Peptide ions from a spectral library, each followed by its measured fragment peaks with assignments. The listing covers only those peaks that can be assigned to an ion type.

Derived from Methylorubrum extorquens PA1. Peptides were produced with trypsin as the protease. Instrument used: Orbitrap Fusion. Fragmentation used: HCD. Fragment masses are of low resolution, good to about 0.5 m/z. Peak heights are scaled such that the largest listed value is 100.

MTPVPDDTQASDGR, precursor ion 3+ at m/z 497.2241
> 157.1 / 11 "y1-H2O"
> 175.2 / 35 "y1"
> 205.0 / 53 "a2"
> 232.2 / 100 "y2"
> 416.2 / 39 "y4-H2O or y8-H2O++"
> 429.3 / 25 "b4 or b8++"
> 434.3 / 16 "y4"
> 505.2 / 89 "y5"
> 531.2 / 78 "y10++"
> 629.4 / 16 "y12++"
> 964.4 / 12 "y9"
> 1061.5 / 29 "y10"
Confidence: 99%

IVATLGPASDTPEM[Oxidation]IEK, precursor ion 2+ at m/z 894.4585
> 129.2 / 16 "y1-H2O"
> 147.1 / 14 "y1"
> 185.2 / 72 "a2"
> 213.2 / 72 "b2"
> 284.2 / 45 "b3"
> 371.3 / 27 "y3-H2O"
> 385.2 / 65 "b4"
> 389.3 / 21 "y3"
> 480.4 / 34 "b5-H2O"
> 498.4 / 28 "b5"
> 527.3 / 17 "a6"
> 537.4 / 42 "b6-H2O"
> 617.4 / 78 "y11++"
> 645.8 / 30 "y12++"
> 762.5 / 39 "y6"
> 788.6 / 19 "y15++"
> 863.3 / 35 "y7"
> 885.4 / 20 "parent-H2O++"
> 978.5 / 27 "y8"
> 979.6 / 15 "y8 iso1"
> 1065.6 / 39 "y9"
> 1233.6 / 61 "y11"
> 1234.6 / 17 "y11 iso1"
> 1290.6 / 100 "y12"
> 1291.5 / 25 "y12 iso1"
Confidence: 99%

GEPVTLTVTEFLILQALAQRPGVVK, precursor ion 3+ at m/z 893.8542
> 159.1 / 20 "a2"
> 169.1 / 62 "b2-H2O"
> 187.1 / 11 "b2"
> 284.2 / 9 "b3"
> 383.2 / 15 "b4"
> 466.2 / 6 "b5-H2O"
> 484.2 / 7 "b5"
> 499.4 / 7 "y5"
> 597.4 / 6 "b6"
> 697.0 / 6 "y13++"
> 783.6 / 7 "y7"
> 832.3 / 33 "y23+++"
> 854.5 / 19 "y8"
> 855.6 / 6 "y8 iso1"
> 891.4 / 11 "y16++"
> 942.5 / 42 "y17++"
> 967.8 / 11 "y9"
> 991.8 / 31 "y18++"
> 1038.7 / 8 "y10"
> 1039.9 / 6 "y10 iso1"
> 1042.4 / 86 "y19++"
> 1099.0 / 50 "y20++"
> 1149.6 / 100 "y21++"
> 1166.8 / 8 "y11"
> 1279.9 / 19 "y12"
> 1280.9 / 11 "y12 iso1"
Confidence: 99%

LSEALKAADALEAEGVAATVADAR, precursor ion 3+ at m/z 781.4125
> 157.2 / 12 "y1-H2O"
> 201.2 / 20 "b2"
> 246.2 / 70 "y2"
> 401.2 / 19 "b4"
> 432.2 / 26 "y4"
> 531.3 / 31 "y5"
> 532.2 / 11 "y5 iso1"
> 542.4 / 27 "b11++"
> 607.1 / 47 "b12++"
> 632.2 / 41 "y6"
> 642.5 / 23 "b6 or b13++"
> 696.4 / 11 "b7-NH3"
> 703.5 / 55 "y7"
> 713.5 / 31 "b7"
> 722.7 / 14 "y15++"
> 735.6 / 29 "b15++"
> 744.1 / 71 "y23+++"
> 774.5 / 100 "y8"
> 873.5 / 13 "y9"
> 930.6 / 41 "y10"
> 931.6 / 20 "y10 iso1"
> 970.6 / 24 "b10"
> 1083.6 / 12 "b11"
Confidence: 99%

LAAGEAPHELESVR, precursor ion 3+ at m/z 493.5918
> 175.1 / 22 "y1"
> 185.2 / 30 "b2"
> 313.1 / 15 "b4"
> 361.2 / 14 "y3"
> 435.3 / 49 "y7++"
> 483.9 / 88 "y8++"
> 519.4 / 27 "y9++"
> 603.3 / 18 "y5 or b12++"
> 612.3 / 22 "y11++"
> 647.9 / 100 "y12++"
> 683.5 / 47 "y13++"
> 732.4 / 21 "y6"
> 869.5 / 12 "y7"
> 870.6 / 8 "y7 iso1"
> 966.6 / 62 "y8"
> 967.6 / 32 "y8 iso1"
> 1037.6 / 11 "y9"
Confidence: 99%